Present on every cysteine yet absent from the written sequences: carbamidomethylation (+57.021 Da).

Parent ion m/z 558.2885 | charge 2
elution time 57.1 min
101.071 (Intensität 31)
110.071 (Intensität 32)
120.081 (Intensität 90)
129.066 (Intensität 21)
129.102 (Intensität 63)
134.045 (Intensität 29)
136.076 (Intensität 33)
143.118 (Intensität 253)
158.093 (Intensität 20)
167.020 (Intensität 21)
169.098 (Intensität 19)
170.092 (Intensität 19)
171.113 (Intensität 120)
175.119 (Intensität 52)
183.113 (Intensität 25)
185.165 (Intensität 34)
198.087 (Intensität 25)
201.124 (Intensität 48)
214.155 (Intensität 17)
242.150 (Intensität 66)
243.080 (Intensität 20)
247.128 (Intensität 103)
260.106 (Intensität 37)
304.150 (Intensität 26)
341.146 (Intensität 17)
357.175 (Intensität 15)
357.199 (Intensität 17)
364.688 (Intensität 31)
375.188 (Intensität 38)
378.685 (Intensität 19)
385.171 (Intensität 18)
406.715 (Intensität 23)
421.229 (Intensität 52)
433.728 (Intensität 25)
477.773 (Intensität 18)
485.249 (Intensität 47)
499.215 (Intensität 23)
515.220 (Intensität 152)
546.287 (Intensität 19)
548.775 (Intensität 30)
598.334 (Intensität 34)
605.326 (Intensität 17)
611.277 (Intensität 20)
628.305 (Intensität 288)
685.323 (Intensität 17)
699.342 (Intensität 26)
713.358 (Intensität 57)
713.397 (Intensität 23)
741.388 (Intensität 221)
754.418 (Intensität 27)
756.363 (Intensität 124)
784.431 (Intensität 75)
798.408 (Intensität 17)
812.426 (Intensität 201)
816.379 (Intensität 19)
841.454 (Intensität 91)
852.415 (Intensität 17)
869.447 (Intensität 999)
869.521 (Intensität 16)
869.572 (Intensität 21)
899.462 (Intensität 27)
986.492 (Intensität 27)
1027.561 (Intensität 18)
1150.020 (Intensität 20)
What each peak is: y1 +D = 134.045 | y2 +I = 247.128 | y3 +G = 304.150 | y4 +A = 375.188 | b4 = 515.220 | b5 +L = 628.305 | b6 +I = 741.388 | b7 +A = 812.426 | b7(2+) = 406.715 | b8 +G = 869.447 | y4-H2O = 357.175 | b5-NH3 = 611.277 | b8-NH3 = 852.415 | a6 = 713.397 | a7 = 784.431 | a8 = 841.454 | AG internal = 129.066 | GI-CO internal = 143.118 | GI internal = 171.113 | IAG internal = 242.150 | immonium Q = 101.071
Proposed peptide: DRQDLIAGID
ID confidence: firm
Next best: none in contention
Modifications: none
Chemical formula: C46H78N14O18
Intensity explained: 68%
Cleavages seen: 6 of 9
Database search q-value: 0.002
Neutral mass: 1114.562 Da
Termini: one end was not made by the enzyme
Residues the ladder does not order: D1-D4

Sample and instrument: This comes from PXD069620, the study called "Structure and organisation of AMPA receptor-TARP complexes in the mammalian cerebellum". Biological source: Sus scrofa domesticus. Sample conditions: material: cerebellar synaptosome AMPA receptor complexes; treatment: GluA4 nanobody (Nb74) pull-down. Cleavage enzyme: trypsin. Instrument = Q Exactive Plus; fragmentation = HCD.